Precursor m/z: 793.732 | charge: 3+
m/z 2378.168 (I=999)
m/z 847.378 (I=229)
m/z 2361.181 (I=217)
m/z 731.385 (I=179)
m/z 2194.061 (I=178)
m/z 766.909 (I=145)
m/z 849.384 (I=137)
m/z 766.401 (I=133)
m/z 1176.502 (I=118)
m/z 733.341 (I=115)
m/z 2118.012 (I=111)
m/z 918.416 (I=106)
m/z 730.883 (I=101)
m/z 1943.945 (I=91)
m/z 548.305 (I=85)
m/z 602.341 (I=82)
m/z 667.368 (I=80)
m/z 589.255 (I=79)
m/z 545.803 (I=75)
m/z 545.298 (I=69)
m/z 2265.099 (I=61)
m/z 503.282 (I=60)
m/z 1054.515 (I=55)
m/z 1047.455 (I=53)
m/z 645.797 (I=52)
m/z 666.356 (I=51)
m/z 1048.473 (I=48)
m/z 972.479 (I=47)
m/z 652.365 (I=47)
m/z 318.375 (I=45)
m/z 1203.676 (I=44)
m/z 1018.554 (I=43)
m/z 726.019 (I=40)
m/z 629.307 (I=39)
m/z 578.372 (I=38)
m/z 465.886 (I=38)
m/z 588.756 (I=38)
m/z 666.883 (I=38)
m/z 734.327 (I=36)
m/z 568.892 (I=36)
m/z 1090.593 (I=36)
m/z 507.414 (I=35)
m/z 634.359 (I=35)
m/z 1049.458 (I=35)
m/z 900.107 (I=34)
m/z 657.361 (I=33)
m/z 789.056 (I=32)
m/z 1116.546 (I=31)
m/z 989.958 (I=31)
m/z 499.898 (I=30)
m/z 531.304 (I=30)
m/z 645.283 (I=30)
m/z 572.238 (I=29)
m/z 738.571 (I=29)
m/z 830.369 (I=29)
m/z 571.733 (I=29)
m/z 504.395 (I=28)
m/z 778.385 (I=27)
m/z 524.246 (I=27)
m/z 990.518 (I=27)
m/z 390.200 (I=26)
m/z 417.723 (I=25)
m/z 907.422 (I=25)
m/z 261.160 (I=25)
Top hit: LASYLDKVQALEEANN[Deamidated]DLENK with an M+1 precursor, probability 0.80 or LASYLDKVQ[Deamidated]ALEEANN[Deamidated]DLENK, probability 0.05
Either deamidation, or the instrument picked a heavier isotope.
Protein match: Keratin, type I cytoskeletal 9 (KRT9, P35527)
Residues: 164-184
Measured neutral mass: 2378.174 Da (M+1 peak)
Fragment annotation under the best match: y2 (261.16), y3 (390.20), y4 (503.28), b10++ (545.30), b10++ M+1 (545.80), b5 (548.31), y10++ (588.76), y10++ M+1 (589.26), b12-H2O++ (657.36), b12++ (666.36), b13++ (730.88), b13++ M+1 (731.39), y6 (733.34), b14++ (766.40), b14++ M+1 (766.91), y7-NH3 (830.37), y7 (847.38), y16-NH3++ (907.42), y8 (918.42), y17++ (972.48), b9 (1018.55), y9 (1047.46), b20++ (1116.55), y10 (1176.50), y17 (1943.95), b19 (2118.01), y19 (2194.06), y20 (2265.10), parent (2378.17)

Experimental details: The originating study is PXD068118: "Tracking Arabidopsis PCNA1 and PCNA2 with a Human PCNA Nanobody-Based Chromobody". In terms of species, the sample is from Arabidopsis thaliana. Experimental condition: material: flower buds; genotype: pPCNA1-PCNA1-TagRFP expressing; treatment: pull-down with RFP-Trap; extract: formaldehyde cross-linked RFP-Trap immunoprecipitate. Digestion protease: trypsin. Note that the instrument was timsTOF Pro 2.